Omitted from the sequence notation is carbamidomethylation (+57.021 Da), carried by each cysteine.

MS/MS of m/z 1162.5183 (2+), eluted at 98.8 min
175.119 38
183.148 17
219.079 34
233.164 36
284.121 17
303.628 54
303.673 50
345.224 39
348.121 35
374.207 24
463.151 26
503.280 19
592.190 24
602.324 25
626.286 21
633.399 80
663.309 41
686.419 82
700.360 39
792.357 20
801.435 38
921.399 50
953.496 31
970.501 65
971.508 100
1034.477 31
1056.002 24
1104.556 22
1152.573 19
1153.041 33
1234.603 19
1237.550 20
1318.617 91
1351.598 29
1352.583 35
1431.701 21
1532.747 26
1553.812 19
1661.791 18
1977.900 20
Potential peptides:
- M(ox)AEDEAETIGNLIEECGGLEK 99%
Mods: oxidation on M1
Calculated monoisotopic mass: 2323.0196 Da
Matched intensity: 32%
From protein: Importin subunit alpha-3 (KPNA4, O00629)
Residues whose order the peaks leave open: M1-A2, G10-L12, G17-K21
Fragment matches: [(503.280, "y5"), (663.309, "y6"), (792.357, "y7"), (921.399, "y8"), (1034.477, "y9"), (1318.617, "y12"), (1431.701, "y13"), (1532.747, "y14"), (1661.791, "y15"), (219.079, "b2"), (348.121, "b3"), (463.151, "b4"), (592.190, "b5"), (284.121, "b3-CH4SO")]

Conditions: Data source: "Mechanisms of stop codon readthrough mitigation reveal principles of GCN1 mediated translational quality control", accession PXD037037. The study's record names Caenorhabditis elegans and Homo sapiens. Digestion protease: trypsin. Precursors were fragmented using HCD; instrument: Q Exactive HF.